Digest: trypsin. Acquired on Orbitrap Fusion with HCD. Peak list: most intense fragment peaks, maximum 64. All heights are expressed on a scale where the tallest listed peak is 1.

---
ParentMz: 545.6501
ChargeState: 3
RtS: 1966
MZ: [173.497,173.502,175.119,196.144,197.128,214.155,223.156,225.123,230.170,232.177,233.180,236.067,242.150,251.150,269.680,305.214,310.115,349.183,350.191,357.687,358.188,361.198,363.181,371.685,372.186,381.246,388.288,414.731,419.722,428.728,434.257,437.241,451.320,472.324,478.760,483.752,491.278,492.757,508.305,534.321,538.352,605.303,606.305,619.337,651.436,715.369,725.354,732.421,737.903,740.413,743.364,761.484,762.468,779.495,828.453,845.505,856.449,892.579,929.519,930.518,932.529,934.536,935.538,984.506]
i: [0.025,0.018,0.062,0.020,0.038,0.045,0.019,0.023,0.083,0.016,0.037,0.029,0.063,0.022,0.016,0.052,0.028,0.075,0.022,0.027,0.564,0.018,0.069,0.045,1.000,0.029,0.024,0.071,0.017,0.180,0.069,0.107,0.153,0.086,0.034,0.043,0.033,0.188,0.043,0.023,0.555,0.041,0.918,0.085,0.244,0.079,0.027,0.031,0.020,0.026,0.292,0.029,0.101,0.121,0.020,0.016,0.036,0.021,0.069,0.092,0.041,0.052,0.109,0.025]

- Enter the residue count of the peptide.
  It contains 9 residues.

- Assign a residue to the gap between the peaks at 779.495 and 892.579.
  The gap comes to 113.084. The residue that fits is leucine or isoleucine (L/I), residue mass 113.084.

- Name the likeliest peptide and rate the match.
  [+304.2071]-EGDHLQISK[+304.2071] (99%)

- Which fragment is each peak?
  214.16 [internal LQ-CO]; 223.16 [internal HL-CO]; 242.15 [internal LQ]; 251.15 [internal HL]; 269.68 [y2++]; 305.21 [intact tag]; 310.12 [internal GDH]; 363.18 [b4-H2O++]; 372.19 [b4++]; 381.25 [y4-H2O++]; 419.72 [b5-H2O++]; 428.73 [b5++]; 434.26 [b1]; 451.32 [y1]; 483.75 [b6-H2O++]; 491.28 [b2]; 492.76 [b6++]; 538.35 [y2]; 606.31 [b3]; 651.44 [y3]; 715.37 [a4]; 725.35 [b4-H2O]; 743.36 [b4]; 761.48 [y4-H2O]; 762.47 [y4-NH3]; 779.50 [y4]; 828.45 [a5]; 856.45 [b5]; 892.58 [y5]; 984.51 [b6]